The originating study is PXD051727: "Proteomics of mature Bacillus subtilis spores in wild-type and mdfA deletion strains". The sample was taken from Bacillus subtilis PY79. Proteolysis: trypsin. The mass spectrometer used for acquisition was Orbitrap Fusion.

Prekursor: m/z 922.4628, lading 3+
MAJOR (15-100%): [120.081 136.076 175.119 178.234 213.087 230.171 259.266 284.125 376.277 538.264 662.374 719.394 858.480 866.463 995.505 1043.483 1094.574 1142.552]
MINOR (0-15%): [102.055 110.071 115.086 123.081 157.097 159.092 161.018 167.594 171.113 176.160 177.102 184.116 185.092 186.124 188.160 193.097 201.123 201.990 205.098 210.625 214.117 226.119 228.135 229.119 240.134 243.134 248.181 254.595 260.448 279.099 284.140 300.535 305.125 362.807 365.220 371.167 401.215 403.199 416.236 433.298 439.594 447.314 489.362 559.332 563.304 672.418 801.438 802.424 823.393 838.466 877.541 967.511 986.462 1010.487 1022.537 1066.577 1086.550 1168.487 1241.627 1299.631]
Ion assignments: 995.505 (b7+) | 1094.574 (b8+) | 1043.483 (y9+) | 230.171 (cleaved tag) | 120.081 (immonium F) | 719.394 (b5+) | 1142.552 (y10+) | 136.076 (immonium Y) | 213.087 (int PD) | 284.125 (int PDA) | 538.264 (y4+) | 866.463 (b6+) | 662.374 (b4+) | 175.119 (y1+) | 986.462 (y8+) | 1241.627 (y11+) | 563.304 (b3+) | 823.393 (y7+) | 838.466 (a6+) | 416.236 (b2+) | 403.199 (y7-H2O++) | 1066.577 (a8+) | 967.511 (a7+) | 201.123 (int EV-CO) | 102.055 (immonium E) | 157.097 (int VG) | 229.119 (int EV) | 177.102 (int GF-CO) | 205.098 (int GF) | 185.092 (int PD-CO) | 279.099 (int DY) | 171.113 (int GL)
Proposed peptide: (tmt)-ADFVGFEVPDAFVVGYGLDYAER
Confidence: 99%
Other possibilities: none found
PTMs: a TMT 6/10/11-plex tag on the N-terminus
Calculated mass: 2764.3587 Da
Share of listed intensity explained: 55%
Cleavages seen: 14 of 22
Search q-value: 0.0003
From protein: Hypoxanthine-guanine phosphoribosyltransferase (hprT, P37472)
Organism: Bacillus subtilis
Precursor neutral mass: 2764.367 Da